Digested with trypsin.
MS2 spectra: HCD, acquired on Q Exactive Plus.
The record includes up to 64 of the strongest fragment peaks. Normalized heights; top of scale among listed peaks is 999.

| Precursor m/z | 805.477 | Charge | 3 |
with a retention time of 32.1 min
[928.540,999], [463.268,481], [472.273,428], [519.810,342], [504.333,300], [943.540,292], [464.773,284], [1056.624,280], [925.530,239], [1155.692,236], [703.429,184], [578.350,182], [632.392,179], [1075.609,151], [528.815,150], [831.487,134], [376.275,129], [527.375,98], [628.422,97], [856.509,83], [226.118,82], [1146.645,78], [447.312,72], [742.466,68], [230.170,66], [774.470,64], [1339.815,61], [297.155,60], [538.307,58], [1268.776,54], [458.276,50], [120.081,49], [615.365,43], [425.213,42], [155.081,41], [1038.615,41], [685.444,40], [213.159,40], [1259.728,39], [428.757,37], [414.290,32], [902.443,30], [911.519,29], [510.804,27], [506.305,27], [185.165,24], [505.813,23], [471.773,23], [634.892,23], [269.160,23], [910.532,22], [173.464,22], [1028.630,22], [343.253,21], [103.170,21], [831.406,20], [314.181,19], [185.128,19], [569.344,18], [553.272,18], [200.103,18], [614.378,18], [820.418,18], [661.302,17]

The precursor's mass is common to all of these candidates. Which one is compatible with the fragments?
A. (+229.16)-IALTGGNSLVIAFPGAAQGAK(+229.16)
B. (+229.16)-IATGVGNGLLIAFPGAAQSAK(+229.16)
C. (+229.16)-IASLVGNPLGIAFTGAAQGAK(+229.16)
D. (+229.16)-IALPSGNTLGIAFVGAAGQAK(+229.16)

Best fit: A
Matches among the b and y ions: 25 for A, 4 for B, 9 for C and 9 for D.

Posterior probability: 99%
Peaks accounted for:
* 376.28 = y1
* 447.31 = y2
* 504.33 = y3
* 632.39 = y4
* 703.43 = y5
* 774.47 = y6
* 831.49 = y7
* 928.54 = y8
* 464.77 = y8^2+
* 1075.61 = y9
* 538.31 = y9^2+
* 1146.65 = y10
* 1259.73 = y11
* 343.25 = b1
* 414.29 = b2
* 527.38 = b3
* 628.42 = b4
* 685.44 = b5
* 742.47 = b6
* 856.51 = b7
* 943.54 = b8
* 1056.62 = b9
* 1155.69 = b10
* 1268.78 = b11
* 1339.82 = b12
* 614.38 = y4-H2O
* 615.37 = y4-NH3
* 911.52 = y8-NH3
* 925.53 = b8-H2O
* 1038.62 = b9-H2O
* 1028.63 = a9
* 155.08 = internal PG
* 185.13 = internal AL
* 185.17 = internal LV-CO
* 200.10 = internal AQ
* 213.16 = internal LV
* 226.12 = internal PGA
* 297.16 = internal PGAA
* 425.21 = internal PGAAQ
* 120.08 = Imm-F
* 230.17 = whole tag